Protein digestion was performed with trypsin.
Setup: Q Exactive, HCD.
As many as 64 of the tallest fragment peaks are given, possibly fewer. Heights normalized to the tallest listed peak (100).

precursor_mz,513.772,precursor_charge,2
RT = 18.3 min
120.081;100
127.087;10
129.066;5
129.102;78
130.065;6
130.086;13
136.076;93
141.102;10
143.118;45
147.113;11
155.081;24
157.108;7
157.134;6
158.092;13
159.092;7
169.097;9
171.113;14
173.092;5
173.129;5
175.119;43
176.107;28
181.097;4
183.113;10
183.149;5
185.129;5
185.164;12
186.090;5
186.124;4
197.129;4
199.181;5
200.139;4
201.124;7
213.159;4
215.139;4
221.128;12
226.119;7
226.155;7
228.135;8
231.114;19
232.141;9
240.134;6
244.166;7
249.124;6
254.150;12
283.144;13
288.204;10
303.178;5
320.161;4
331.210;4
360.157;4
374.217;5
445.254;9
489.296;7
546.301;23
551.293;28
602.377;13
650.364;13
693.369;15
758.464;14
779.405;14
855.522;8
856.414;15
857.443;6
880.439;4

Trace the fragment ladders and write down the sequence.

Since the precursor at m/z 513.772 has charge 2+, its neutral mass is 1025.529 Da.

y series, read from the C-terminus, starting from water plus a proton (19.018):
y1 175.119: +156.101 = R
y2 232.141: +57.022 = G
y3 303.178: +71.037 = A
y4 374.217: +71.039 = A
y5 445.254: +71.037 = A
y6 546.301: +101.047 = T
y7 693.369: +147.068 = F
Step from the last y ion to MH+: 333.17 = a gap that could be F + W

Combined: [333.17 Da]FTAAAGR. These steps give only the mass of each gap.

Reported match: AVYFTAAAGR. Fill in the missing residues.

AVY accounts for the 333.17 gap (calc. 333.169).
Calculated mass 1025.529 Da; observed 1025.529 Da.

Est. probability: 99%
Labelled peaks: 120.081 = imm(F), 129.066 = int AG, 136.076 = imm(Y), 143.118 = a2, 155.081 = int TA-H2O, 157.108 = y1-H2O, 158.092 = y1-NH3, 171.113 = b2, 173.092 = int TA, 175.119 = y1, 221.128 = int FT-CO, 231.114 = int FT-H2O, 232.141 = y2, 249.124 = int FT, 303.178 = y3, 320.161 = int FTA, 374.217 = y4, 445.254 = y5, 546.301 = y6, 693.369 = y7